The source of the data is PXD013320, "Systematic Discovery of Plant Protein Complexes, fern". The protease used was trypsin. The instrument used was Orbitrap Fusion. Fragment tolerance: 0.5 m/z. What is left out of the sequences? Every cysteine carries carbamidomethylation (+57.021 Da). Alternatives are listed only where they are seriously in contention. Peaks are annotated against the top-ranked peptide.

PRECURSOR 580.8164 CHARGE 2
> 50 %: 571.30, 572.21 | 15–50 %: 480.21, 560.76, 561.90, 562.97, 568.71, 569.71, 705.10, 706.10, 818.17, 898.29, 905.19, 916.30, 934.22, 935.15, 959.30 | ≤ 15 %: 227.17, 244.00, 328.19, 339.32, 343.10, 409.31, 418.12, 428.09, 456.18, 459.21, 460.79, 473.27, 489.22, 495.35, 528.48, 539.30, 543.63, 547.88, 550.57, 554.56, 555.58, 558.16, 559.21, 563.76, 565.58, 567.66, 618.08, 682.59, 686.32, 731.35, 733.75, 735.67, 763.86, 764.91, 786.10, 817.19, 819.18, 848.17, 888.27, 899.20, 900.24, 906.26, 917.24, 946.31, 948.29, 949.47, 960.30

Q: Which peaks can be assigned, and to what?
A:
| m/z | ion |
|---|---|
| 343.10 | b4 |
| 428.09 | a5 |
| 456.18 | b5 |
| 489.22 | y4 |
| 618.08 | y5 |
| 705.10 | y6 |
| 786.10 | b8 |
| 818.17 | y7 |
| 819.18 | y7 M+1 |
| 888.27 | y8-NH3 |
| 905.19 | y8 |
| 906.26 | y8 M+1 |

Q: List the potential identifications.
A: VGVSLSENSIR
Match confidence: secure

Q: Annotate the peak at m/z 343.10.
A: The peak at m/z 343.10 is b4: the first 4 residues (VGVS), charge 1+.

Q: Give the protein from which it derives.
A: Uncharacterized protein (KP509_39G040400, A0A8T2PZZ1), residues 174 to 184.